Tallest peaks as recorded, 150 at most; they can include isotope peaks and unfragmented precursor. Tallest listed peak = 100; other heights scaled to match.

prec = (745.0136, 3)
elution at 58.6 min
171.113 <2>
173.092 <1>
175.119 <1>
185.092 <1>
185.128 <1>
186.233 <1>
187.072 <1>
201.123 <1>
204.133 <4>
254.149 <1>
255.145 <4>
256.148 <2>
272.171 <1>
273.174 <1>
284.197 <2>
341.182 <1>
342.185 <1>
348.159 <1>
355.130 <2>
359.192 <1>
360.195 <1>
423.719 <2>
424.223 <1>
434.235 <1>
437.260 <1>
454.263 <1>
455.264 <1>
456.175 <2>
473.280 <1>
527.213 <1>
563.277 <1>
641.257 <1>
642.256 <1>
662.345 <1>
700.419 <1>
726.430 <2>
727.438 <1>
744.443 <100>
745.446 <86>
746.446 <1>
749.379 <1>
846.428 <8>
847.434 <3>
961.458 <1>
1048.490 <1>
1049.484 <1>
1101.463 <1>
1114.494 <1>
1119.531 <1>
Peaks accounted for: 175.12 y1 +R, 434.24 y4 +TTG, 563.28 y5 +E, 662.35 y6 +V, 749.38 y7 +S, 846.43 y8 +P, 423.72 y8^2+, 961.46 y9 +D, 1048.49 y10 +S, 1119.53 y11 +A, 1114.49 b13, 201.12 a2, 424.22 y8^2+ M+1, 847.43 y8 M+1
Assignment: VEGATDVGGAAGEASDPSVETTGR
Confidence: probable, 90%
Could also be: none in contention
Error: +2.1 ppm | Explained intensity: 9% | Protein match: Uncharacterized protein (CHLRE_16g670617v5, A8JBE3) | Observed mass: 2232.019 Da | Order not shown by the fragments: V1-E13, T21-G23

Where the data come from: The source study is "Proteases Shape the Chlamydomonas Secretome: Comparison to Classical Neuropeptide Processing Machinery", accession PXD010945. The sample was prepared from Chlamydomonas reinhardtii. enzyme=trypsin. Mass spectrometer: Orbitrap Fusion.